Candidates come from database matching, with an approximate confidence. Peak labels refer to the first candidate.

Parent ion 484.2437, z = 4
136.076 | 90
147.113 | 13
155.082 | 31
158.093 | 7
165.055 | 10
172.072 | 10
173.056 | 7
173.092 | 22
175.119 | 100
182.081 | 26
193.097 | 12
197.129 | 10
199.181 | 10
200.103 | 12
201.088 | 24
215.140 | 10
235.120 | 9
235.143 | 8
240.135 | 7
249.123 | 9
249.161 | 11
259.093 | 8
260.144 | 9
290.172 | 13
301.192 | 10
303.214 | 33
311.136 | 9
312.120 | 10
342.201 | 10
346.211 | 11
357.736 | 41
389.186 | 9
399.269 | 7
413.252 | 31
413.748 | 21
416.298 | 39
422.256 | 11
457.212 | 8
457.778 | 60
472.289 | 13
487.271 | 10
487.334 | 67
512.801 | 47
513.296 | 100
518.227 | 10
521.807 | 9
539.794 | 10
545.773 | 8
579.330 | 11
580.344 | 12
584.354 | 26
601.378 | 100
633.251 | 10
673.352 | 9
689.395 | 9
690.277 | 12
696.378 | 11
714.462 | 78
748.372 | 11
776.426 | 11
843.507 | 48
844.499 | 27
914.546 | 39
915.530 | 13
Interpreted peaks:
175.119 y1 +R
303.214 y2 +K
416.298 y3 +L
487.334 y4 +A
601.378 y5 +N
301.192 y5^2+
714.462 y6 +L
357.736 y6^2+
843.507 y7 +E
422.256 y7^2+
914.546 y8 +A
457.778 y8^2+
521.807 y9^2+ +Q
260.144 b2 +MK
389.186 b3 +E
518.227 b4 +E
158.093 y1-NH3
399.269 y3-NH3
584.354 y5-NH3
413.252 y7-H2O^2+
413.748 y7-NH3^2+
512.801 y9-H2O^2+
513.296 y9-NH3^2+
173.056 internal DG
173.092 internal AE-CO
200.103 internal AQ
201.088 internal AE
259.093 internal EE
Top hit: MKEEMDGAQAELNALKR (confidence 0.99)
Mods: none | Precursor mass error: +3.1 ppm | Intensity explained: 66% | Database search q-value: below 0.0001 | Species: Mus musculus | Observed mass: 1932.946 Da | Order taken from the database: M1-K2, M5-A8

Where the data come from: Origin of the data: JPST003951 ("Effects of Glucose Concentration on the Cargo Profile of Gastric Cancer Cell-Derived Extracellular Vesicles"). organism=Mus musculus. Sample details: strain: GAN-KP gastric cancer cells; material: extracellular vesicles from conditioned medium. The peptides come from proteins digested with trypsin. Mass spectrometer used: Q Exactive.